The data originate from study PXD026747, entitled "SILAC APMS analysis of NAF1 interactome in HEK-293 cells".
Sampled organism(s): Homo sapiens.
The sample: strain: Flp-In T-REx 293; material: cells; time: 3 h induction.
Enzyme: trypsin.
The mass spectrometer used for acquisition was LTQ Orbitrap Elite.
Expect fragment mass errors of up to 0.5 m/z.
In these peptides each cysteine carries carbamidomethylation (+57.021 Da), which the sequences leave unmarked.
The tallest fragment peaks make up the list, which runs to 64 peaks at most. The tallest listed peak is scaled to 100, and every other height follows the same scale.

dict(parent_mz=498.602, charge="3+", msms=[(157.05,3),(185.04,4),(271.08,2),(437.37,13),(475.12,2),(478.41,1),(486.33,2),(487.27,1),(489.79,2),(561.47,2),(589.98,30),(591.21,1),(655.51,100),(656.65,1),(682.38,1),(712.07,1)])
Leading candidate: ALMGLYHGQVLCK(+4.03)
Chance of being right: 0.90
Formula: C66H104[2H]4N18O17S2; Theoretical neutral mass: 1492.7832 Da; Protein match: Trifunctional enzyme subunit alpha, mitochondrial (HADHA, P40939); Residues: 338-350; Taxon: Homo sapiens; Residues the ladder does not order: G4-K13
Peak annotations: 157.05 a2, 185.04 b2, 437.37 y11³⁺, 475.12 y12³⁺, 589.98 y10²⁺, 655.51 y11²⁺